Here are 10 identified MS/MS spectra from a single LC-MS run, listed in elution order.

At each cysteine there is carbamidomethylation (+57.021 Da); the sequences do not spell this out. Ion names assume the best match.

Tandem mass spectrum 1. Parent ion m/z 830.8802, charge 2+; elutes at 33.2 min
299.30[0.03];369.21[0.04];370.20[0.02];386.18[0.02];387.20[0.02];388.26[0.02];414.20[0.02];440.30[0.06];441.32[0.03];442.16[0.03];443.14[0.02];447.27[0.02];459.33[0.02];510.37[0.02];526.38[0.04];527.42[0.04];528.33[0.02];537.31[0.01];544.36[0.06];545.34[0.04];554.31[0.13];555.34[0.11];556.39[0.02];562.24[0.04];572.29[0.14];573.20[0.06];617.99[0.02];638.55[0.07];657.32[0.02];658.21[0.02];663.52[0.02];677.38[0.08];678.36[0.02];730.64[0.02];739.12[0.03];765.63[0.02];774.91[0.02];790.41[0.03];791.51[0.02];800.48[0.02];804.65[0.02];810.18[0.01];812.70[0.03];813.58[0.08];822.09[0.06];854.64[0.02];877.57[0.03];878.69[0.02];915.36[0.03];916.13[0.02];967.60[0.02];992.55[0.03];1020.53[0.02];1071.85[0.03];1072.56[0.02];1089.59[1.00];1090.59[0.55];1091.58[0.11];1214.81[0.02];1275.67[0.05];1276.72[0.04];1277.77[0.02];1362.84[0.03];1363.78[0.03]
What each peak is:
447.27: y4
562.24: y5 +D
677.38: y6 +D
790.41: y7 +L
877.57: y8 +S
992.55: y9 +D
1089.59: y10 +P
1275.67: y11 +W
638.55: y11^2
1362.84: y12 +S
739.12: y13^2 +N
299.30: b3 +IAN
386.18: b4 +S
572.29: b5 +W
1072.56: y10-NH3
369.21: b4-NH3
554.31: b5-H2O
822.09: precursor-H2O^2
573.20: b5+i
678.36: y6+i
791.51: y7+i
878.69: y8+i
1090.59: y10+i
1276.72: y11+i
1363.78: y12+i
Best match: IANSWPDSLDDSNAR, 99%
Calculated mass: 1659.7489 Da | Error: -1.8 ppm

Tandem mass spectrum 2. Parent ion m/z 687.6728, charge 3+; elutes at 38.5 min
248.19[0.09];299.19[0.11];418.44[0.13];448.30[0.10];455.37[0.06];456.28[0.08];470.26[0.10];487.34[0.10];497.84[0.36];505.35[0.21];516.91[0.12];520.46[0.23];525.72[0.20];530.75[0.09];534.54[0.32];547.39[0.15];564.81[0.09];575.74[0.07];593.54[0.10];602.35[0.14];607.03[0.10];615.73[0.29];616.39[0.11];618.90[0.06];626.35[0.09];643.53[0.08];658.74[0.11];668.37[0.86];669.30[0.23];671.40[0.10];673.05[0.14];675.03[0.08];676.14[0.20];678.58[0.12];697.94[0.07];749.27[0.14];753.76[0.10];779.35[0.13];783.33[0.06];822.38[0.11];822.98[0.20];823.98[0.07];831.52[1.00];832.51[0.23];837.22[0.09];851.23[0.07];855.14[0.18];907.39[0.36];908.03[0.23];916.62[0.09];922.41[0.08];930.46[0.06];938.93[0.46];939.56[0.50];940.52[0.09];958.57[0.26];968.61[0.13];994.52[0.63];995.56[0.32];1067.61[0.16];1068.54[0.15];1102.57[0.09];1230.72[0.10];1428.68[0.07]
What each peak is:
248.19: y2 +TK
418.44: y4 +GI
505.35: y5 +S
668.37: y6 +Y
831.52: y7 +Y
994.52: y8 +Y
497.84: y8^2
547.39: y9^2 +V
575.74: y10^2 +G
456.28: b7^2
968.61: b8 +G
1067.61: b9 +V
534.54: b9^2
1230.72: b10 +Y
615.73: b10^2
779.35: b12^2 +YY
822.38: b13^2 +S
851.23: b14^2 +G
907.39: b15^2 +I
487.34: y5-H2O
607.03: b10-H2O^2
669.30: y6+i
832.51: y7+i
995.56: y8+i
Best match: KPQNQWEGVYYYSGITK, 99%
Calculated mass: 2060.0003 Da | Error: -1.8 ppm

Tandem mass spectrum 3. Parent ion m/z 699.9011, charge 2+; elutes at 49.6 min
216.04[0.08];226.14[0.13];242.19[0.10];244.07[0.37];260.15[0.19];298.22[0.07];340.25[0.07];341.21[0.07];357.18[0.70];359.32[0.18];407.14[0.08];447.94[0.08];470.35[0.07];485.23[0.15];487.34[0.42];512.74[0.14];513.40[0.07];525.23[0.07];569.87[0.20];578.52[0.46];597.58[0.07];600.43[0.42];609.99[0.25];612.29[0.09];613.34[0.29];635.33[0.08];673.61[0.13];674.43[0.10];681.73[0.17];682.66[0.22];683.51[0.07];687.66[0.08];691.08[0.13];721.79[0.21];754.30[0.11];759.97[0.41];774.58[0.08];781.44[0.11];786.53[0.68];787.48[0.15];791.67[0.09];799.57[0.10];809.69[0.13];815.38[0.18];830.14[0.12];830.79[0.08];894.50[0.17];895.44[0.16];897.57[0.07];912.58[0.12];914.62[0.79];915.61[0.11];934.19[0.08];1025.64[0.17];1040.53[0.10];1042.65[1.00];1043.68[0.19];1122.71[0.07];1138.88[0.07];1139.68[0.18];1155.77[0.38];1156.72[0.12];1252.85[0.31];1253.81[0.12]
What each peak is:
260.15: y2 +LK
359.32: y3 +V
487.34: y4 +Q
600.43: y5 +L
786.53: y7 +SV
914.62: y8 +Q
1042.65: y9 +Q
1155.77: y10 +I
578.52: y10^2
244.07: b2 +NE
357.18: b3 +I
485.23: b4 +Q
613.34: b5 +Q
912.58: b8 +SVL
1040.53: b9 +Q
1139.68: b10 +V
1252.85: b11 +L
242.19: y2-H2O
470.35: y4-NH3
897.57: y8-NH3
1025.64: y9-NH3
226.14: b2-H2O
340.25: b3-NH3
781.44: b7-H2O
894.50: b8-H2O
1122.71: b10-NH3
216.04: a2
691.08: precursor-H2O^2
787.48: y7+i
915.61: y8+i
1043.68: y9+i
1156.72: y10+i
1253.81: b11+i
Best match: NEIQQSVLQVLK, 99%
Calculated mass: 1397.7878 Da | Error: -0.1 ppm

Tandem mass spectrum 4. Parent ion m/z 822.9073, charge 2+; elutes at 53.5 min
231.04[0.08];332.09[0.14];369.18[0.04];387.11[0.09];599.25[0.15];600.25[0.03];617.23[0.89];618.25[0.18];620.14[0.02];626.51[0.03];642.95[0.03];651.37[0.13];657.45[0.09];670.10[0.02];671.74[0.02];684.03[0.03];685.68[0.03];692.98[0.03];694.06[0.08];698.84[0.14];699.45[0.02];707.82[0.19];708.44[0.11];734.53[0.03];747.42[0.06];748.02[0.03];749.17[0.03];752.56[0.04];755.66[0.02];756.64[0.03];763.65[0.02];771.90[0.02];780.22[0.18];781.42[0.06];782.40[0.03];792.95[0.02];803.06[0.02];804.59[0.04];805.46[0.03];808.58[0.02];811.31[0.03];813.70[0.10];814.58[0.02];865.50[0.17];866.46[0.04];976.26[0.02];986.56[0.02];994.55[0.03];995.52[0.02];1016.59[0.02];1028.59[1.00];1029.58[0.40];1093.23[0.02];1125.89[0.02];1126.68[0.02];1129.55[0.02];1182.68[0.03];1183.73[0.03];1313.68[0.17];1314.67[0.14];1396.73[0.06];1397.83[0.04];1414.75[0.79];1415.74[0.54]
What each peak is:
231.04: y2 +PD
332.09: y3 +T
617.23: y6 +PGM
780.22: y7 +Y
994.55: y9 +TL
692.98: y13^2
651.37: b6
752.56: b7 +T
865.50: b8 +L
1028.59: b9 +Y
1182.68: b11 +PG
1313.68: b12 +M
657.45: b12^2
1414.75: b13 +T
707.82: b13^2
599.25: y6-H2O
734.53: b7-H2O
1396.73: b13-H2O
698.84: b13-H2O^2
387.11: a4
813.70: precursor-H2O^2
618.25: y6+i
781.42: y7+i
866.46: b8+i
995.52: y9+i
1029.58: b9+i
1314.67: b12+i
1397.83: b13-H2O+i
1415.74: b13+i
Best match: FLGPHVTLYPGMTPD, 99%
Calculated mass: 1643.8018 Da | Error: -1.0 ppm

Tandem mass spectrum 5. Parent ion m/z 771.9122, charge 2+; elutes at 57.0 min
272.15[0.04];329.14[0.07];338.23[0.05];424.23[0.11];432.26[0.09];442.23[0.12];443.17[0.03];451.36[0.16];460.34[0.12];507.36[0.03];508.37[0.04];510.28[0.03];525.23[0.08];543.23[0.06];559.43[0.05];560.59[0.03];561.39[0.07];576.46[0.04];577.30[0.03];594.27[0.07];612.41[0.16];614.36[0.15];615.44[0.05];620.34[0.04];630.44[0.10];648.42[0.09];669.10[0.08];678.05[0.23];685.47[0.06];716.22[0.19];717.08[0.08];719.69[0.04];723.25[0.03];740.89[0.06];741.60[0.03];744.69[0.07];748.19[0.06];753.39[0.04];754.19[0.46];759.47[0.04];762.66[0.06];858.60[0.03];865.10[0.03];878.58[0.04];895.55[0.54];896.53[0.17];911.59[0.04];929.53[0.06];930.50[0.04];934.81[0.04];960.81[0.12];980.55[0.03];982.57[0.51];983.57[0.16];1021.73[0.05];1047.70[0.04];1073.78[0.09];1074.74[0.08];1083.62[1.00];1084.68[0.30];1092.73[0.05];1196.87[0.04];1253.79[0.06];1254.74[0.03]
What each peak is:
338.23: y2 +YR
451.36: y3 +L
614.36: y4 +Y
685.47: y5 +A
895.55: y7 +PL
982.57: y8 +S
1083.62: y9 +T
1196.87: y10 +I
1253.79: y11 +G
678.05: y12^2 +T
460.34: b5
561.39: b6 +T
648.42: b7 +S
858.60: b9 +PL
929.53: b10 +A
1092.73: b11 +Y
878.58: y7-NH3
669.10: y12-H2O^2
272.15: b3-H2O
329.14: b4-H2O
442.23: b5-H2O
630.44: b7-H2O
911.59: b10-H2O
432.26: a5
620.34: a7
443.17: b5-H2O+i
615.44: y4+i
896.53: y7+i
930.50: b10+i
983.57: y8+i
1084.68: y9+i
1254.74: y11+i
Best match: STTGITSPLAYLYR, 99%
Calculated mass: 1541.8090 Da | Error: +0.6 ppm

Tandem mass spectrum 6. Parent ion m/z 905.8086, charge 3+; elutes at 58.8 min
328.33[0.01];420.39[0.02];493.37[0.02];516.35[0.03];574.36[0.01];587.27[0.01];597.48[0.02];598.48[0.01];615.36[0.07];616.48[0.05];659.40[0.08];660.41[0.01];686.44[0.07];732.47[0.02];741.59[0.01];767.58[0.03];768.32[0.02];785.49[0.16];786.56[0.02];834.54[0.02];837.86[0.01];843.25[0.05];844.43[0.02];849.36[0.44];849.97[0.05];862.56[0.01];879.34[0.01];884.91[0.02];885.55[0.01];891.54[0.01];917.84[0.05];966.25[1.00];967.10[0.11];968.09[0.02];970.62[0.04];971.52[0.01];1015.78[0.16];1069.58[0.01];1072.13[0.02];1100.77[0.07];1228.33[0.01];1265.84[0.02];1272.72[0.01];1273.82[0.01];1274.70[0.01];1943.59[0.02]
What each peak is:
659.40: y5
970.62: y8 +PVD
1069.58: y9 +V
917.84: y17^2
966.25: y18^2 +P
1015.78: y19^2 +V
1100.77: y21^2 +GI
849.36: y24^3 +PFT
516.35: b5
686.44: b7 +GI
785.49: b8 +V
767.58: b8-H2O
660.41: y5+i
786.56: b8+i
971.52: y8+i
Best match: AVPFTGIVPPPPSIGTDVPVDPHSYR, 90%
Calculated mass: 2714.4068 Da | Error: -1.0 ppm

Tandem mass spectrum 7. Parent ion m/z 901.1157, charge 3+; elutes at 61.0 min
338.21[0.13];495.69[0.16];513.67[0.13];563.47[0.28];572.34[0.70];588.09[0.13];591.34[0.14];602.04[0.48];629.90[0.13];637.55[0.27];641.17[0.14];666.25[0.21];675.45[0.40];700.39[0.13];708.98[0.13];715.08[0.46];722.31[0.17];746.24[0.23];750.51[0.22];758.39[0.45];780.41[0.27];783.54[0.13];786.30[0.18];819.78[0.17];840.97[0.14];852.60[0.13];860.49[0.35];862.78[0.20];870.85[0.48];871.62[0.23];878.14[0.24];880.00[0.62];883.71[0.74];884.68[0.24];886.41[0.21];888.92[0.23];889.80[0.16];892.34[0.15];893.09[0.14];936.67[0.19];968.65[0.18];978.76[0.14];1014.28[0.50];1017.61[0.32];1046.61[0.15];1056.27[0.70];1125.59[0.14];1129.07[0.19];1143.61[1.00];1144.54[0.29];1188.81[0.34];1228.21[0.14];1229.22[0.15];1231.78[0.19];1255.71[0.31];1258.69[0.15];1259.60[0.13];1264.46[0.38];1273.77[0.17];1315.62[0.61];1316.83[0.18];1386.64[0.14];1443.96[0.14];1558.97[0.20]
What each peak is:
675.45: y6
338.21: y6^2
860.49: y8 +NA
1046.61: y9 +W
1143.61: y10 +P
572.34: y10^2
1258.69: y11 +D
629.90: y11^2
1315.62: y12 +G
715.08: y13^2 +L
750.51: y14^2 +A
786.30: y15^2 +A
892.34: y17^2 +VN
1056.27: y21^2
591.34: b5
1017.61: b10
602.04: b12^2 +NA
1273.77: b13 +A
637.55: b13^2
1386.64: b14 +L
722.31: b15^2 +G
1558.97: b16 +D
978.76: b19^2 +PWN
1014.28: b20^2 +A
1264.46: b25^2
1125.59: y10-H2O
758.39: b7-H2O
1144.54: y10+i
1259.60: y11+i
Best match: LVNTYGQAAVNAALGDPWNATDNVAR, 99%
Calculated mass: 2700.3256 Da | Error: -0.1 ppm

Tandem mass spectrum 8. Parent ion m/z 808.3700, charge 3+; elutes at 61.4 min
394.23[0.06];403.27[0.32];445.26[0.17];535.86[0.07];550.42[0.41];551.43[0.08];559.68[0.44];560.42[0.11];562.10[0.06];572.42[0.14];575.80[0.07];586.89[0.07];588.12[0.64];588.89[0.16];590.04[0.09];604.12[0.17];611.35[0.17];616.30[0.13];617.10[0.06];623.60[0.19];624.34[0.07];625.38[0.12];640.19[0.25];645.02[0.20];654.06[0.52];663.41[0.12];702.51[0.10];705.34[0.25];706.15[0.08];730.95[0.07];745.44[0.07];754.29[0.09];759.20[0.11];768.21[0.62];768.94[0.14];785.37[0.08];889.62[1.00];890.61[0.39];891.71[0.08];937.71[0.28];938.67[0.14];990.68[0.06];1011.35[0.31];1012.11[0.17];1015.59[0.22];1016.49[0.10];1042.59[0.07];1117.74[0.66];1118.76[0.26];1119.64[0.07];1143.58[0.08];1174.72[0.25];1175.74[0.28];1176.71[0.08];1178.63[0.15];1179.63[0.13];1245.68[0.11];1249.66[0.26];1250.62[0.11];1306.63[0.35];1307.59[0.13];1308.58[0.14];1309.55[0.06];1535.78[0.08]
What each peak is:
403.27: y3 +PMR
550.42: y4 +F
663.41: y5 +I
889.62: y7 +PE
445.26: y7^2
1117.74: y9 +PM
559.68: y9^2
1174.72: y10 +G
588.12: y10^2
1245.68: y11 +A
623.60: y11^2
705.34: y12^2 +Y
785.37: b7
1015.59: b9 +MV
1178.63: b10 +Y
1249.66: b11 +A
625.38: b11^2
1306.63: b12 +G
654.06: b12^2
702.51: b13^2 +P
768.21: b14^2 +M
937.71: b17^2 +PEI
1011.35: b18^2 +F
745.44: y13-H2O^2
645.02: b12-H2O^2
551.43: y4+i
890.61: y7+i
1016.49: b9+i
1118.76: y9+i
1179.63: b10+i
1250.62: b11+i
1307.59: b12+i
Best match: GQHPSYDMVYAGPMPEIFPMR, 99%
Calculated mass: 2422.0908 Da | Error: -1.1 ppm

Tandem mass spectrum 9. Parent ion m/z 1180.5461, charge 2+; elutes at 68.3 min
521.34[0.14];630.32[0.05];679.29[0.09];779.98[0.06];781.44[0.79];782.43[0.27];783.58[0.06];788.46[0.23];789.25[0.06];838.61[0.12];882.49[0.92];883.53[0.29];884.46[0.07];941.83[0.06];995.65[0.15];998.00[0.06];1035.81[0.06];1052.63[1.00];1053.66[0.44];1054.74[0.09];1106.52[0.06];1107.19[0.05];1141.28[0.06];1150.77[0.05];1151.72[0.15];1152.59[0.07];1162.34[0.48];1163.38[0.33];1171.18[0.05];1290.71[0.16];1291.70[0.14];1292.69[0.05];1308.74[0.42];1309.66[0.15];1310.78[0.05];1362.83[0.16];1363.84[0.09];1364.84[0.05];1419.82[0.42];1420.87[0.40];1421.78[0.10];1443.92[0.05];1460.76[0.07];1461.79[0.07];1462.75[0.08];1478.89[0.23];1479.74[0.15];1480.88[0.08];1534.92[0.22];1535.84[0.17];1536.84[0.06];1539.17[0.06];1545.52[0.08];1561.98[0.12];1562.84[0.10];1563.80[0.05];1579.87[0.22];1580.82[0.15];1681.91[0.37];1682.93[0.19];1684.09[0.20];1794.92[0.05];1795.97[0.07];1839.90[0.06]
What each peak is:
521.34: y5
781.44: y7 +PY
882.49: y8 +T
995.65: y9 +I
1052.63: y10 +G
1151.72: y11 +V
1362.83: y13 +PN
1419.82: y14 +G
1534.92: y15 +D
1681.91: y16 +F
1794.92: y17 +I
679.29: b6
1308.74: b12
1478.89: b14 +GI
1579.87: b15 +T
1839.90: b17 +PY
1290.71: b12-H2O
1460.76: b14-H2O
1561.98: b15-H2O
782.43: y7+i
883.53: y8+i
1053.66: y10+i
1152.59: y11+i
1309.66: b12+i
1363.84: y13+i
1420.87: y14+i
1479.74: b14+i
1535.84: y15+i
1580.82: b15+i
1682.93: y16+i
Best match: DSSEFIFDGPNVGITPYGGMTR, 99%
Calculated mass: 2359.0791 Da | Error: -0.6 ppm

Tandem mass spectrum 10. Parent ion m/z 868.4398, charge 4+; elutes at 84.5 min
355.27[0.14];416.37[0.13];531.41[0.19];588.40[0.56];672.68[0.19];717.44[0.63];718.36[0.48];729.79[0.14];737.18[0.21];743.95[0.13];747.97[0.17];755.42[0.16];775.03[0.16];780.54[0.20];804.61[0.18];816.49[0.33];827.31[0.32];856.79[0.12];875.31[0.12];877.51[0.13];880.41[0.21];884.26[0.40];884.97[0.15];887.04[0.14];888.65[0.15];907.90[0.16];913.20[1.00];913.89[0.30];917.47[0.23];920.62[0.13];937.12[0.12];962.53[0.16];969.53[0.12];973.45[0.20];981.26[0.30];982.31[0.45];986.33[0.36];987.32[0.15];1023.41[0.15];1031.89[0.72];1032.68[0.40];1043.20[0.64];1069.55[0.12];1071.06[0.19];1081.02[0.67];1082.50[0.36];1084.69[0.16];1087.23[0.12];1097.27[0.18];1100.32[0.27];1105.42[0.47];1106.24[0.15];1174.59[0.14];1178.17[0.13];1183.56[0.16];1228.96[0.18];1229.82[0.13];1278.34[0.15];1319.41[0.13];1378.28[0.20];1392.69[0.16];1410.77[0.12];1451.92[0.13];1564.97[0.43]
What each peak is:
416.37: y4
531.41: y5 +D
588.40: y6 +G
717.44: y7 +E
816.49: y8 +V
917.47: y9 +T
804.61: y15^2
1082.50: y28^3
355.27: b3 +ILQ
827.31: b13^2
884.26: b14^2 +N
982.31: b16^2 +PV
1031.89: b17^2 +V
1105.42: b18^2 +F
1392.69: y13-NH3
1319.41: b22-H2O^2
Best match: ILQYFVPYERDEVNPVVFMDVTVEGDALGR, 90%
Calculated mass: 3469.7228 Da | Error: +2.1 ppm

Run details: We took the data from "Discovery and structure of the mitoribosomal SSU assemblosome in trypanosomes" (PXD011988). Organism(s): Trypanosoma brucei brucei TREU927. Enzymatic digestion was performed using trypsin. MS instrument: LTQ Orbitrap Elite. Low-resolution MS/MS; allow 0.5 m/z on fragment masses.